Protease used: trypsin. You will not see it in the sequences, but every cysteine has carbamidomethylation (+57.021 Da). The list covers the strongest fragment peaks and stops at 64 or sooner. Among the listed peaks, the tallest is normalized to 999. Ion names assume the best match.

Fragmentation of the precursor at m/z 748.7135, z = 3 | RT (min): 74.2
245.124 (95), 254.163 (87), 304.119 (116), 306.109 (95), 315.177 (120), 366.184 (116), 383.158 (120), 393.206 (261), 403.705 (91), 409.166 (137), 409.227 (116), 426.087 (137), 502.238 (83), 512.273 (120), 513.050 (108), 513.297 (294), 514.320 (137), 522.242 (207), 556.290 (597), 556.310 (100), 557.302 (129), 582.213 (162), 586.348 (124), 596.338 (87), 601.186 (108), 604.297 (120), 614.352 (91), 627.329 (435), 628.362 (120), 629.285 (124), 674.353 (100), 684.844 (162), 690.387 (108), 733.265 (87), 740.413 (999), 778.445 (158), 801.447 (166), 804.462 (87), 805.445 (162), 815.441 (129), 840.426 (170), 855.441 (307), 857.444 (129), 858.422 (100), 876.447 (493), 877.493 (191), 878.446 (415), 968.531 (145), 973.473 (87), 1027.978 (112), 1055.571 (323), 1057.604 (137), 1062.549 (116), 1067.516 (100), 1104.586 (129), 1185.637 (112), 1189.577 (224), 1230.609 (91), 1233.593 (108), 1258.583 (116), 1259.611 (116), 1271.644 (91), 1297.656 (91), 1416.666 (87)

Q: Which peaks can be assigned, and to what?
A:
| m/z | ion |
|---|---|
| 409.227 | y3 +FSR |
| 556.290 | y4 +F |
| 627.329 | y5 +A |
| 740.413 | y6 +I |
| 855.441 | y7 +D |
| 968.531 | y8 +I |
| 1055.571 | y9 +S |
| 1271.644 | y11 +SE |
| 684.844 | y12(2+) +P |
| 513.297 | b4 |
| 614.352 | b5 +T |
| 876.447 | b7 +FD |
| 973.473 | b8 +P |
| 1189.577 | b10 +SE |
| 245.124 | y2-17 |
| 596.338 | b5-18 |
| 858.422 | b7-18 |
| 522.242 | b9-17(2+) |
| 1258.583 | b11-18 |
| 586.348 | a5 |
| 304.119 | SES internal |
| 366.184 | AFF internal |
| 629.285 | PSESID internal |

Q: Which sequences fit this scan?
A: ARVWTFDPSESIDIAFFSR
Reliability: 99%